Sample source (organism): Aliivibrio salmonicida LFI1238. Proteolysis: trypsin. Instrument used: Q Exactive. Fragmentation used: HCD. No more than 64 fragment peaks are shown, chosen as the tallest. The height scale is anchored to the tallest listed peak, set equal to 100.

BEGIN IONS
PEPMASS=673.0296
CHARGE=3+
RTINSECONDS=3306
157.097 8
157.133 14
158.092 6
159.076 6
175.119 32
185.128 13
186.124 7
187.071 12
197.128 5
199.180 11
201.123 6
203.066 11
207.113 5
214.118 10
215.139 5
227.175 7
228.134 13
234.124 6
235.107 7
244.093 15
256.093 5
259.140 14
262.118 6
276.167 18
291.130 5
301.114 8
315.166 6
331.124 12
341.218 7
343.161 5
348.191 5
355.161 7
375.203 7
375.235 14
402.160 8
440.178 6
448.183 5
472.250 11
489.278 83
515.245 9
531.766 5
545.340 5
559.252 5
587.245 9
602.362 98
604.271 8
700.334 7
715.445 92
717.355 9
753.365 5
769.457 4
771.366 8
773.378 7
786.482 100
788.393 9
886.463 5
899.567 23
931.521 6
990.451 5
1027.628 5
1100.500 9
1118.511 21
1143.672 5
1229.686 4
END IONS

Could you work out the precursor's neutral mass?
2016.067 Da, which is the difference m/z − 1.00728 multiplied by 3.

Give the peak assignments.
157.097 b2; 157.133 int LA-CO; 158.092 y1-NH3; 159.076 int AS; 175.119 y1; 185.128 int LA; 186.124 a3; 187.071 int GE; 199.180 int LL-CO; 201.123 int VT; 203.066 int SD; 214.118 b3; 227.175 int LL; 228.134 int LN; 234.124 int NF-CO; 244.093 int EN; 259.140 y2-NH3; 262.118 int NF; 276.167 y2; 301.114 int GEN; 315.166 a4; 331.124 int SDQ; 341.218 int LLN; 343.161 b4; 375.203 int NFL; 375.235 y3; 402.160 int ASDQ; 440.178 b5-NH3; 448.183 int GENF; 472.250 y4-NH3; 489.278 y4; 587.245 b6-NH3; 602.362 y5; 604.271 b6; 700.334 b7-NH3; 715.445 y6; 717.355 b7; 769.457 y7-NH3; 771.366 b8-NH3; 786.482 y7; 788.393 b8; 899.567 y8; 990.451 b10; 1027.628 y9; 1100.500 b11-H2O; 1118.511 b11; 1229.686 y11

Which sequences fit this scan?
GVGENFLASDQLALLNVTR
Confidence in the match: confident